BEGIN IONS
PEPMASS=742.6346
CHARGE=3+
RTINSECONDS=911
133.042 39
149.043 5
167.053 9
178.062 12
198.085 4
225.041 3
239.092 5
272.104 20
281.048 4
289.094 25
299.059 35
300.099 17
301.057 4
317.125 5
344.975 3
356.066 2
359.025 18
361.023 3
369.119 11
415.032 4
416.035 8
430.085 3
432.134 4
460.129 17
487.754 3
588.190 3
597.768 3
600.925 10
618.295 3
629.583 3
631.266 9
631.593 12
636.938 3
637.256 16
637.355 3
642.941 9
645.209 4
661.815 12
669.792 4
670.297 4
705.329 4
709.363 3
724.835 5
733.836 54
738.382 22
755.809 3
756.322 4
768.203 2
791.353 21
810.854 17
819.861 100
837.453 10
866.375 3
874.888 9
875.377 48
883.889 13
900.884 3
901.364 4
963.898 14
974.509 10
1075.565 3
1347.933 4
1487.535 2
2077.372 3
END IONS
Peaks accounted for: 133.042 is immonium C(cam) | 272.104 is a3 | 289.094 is int C(cam)Q | 300.099 is b3 | 317.125 is int GVC(cam) | 432.134 is a4 | 460.129 is b4 | 487.754 is y8^2 | 588.190 is b5 | 618.295 is y10^2 | 642.941 is y17^3 | 645.209 is b6 | 661.815 is y11^2 | 705.329 is y12^2 | 724.835 is y13-18^2 | 733.836 is y13^2 | 738.382 is y6 | 791.353 is y14^2 | 810.854 is y15-18^2 | 819.861 is y15^2 | 837.453 is y7 | 874.888 is y16-18^2 | 875.377 is y16-17^2 | 883.889 is y16^2 | 963.898 is y17^2 | 974.509 is y8 | 1075.565 is y9
Plausible peptides:
1. C(pyrocam)GVC(cam)QGDGSSC(cam)THVTGNYRK (confidence 70%)
2. another sequence or form (confidence 30%)

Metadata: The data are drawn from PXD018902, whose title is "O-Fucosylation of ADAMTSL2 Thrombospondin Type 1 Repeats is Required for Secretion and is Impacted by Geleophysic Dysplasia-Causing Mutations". In terms of species, the sample is from Mus musculus. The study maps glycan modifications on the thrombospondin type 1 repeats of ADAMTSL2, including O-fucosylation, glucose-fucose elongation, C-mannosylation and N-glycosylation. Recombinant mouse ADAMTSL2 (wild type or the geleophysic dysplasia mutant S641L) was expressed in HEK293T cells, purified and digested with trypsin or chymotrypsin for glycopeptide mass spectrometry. Recorded for this sample: strain: HEK293T (expression host); material: purified recombinant ADAMTSL2-Myc-6xHis protein. Digestion of the proteins employed trypsin. These are HCD spectra acquired on Q Exactive.